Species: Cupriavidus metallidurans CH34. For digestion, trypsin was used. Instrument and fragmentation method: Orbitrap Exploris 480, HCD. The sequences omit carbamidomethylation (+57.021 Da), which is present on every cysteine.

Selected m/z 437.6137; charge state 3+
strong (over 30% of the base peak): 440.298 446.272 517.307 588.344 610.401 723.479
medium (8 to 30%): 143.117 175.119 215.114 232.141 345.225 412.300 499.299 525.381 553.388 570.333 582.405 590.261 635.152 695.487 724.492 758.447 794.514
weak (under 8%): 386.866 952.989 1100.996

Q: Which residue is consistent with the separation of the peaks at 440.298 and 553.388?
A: The gap amounts to 113.090; the matching residue is leucine or isoleucine (L/I) at residue mass 113.084.

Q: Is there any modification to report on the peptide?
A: No, none to report.

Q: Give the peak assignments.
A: 175.119 [y(1)], 232.141 [y(2)], 345.225 [y(3)], 446.272 [y(4)], 517.307 [y(5)], 588.344 [y(6)], 758.447 [y(8)], 440.298 [b(4)], 553.388 [b(5)], 610.401 [b(6)], 723.479 [b(7)], 794.514 [b(8)], 215.114 [y(2)-NH3], 499.299 [y(5)-H2O], 570.333 [y(6)-H2O], 412.300 [a(4)], 582.405 [a(6)], 695.487 [a(7)]

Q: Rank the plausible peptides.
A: RLGLLGLAATLGR, confident

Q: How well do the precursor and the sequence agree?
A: -0.1 ppm, based on a calculated m/z of 437.6137.

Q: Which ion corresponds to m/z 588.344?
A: The peak at m/z 588.344 is y(6): the last 6 residues (AATLGR), charge 1+.

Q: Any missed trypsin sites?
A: Missed sites: 1, after R1.

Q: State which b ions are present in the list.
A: b4, b5, b6, b7 and b8.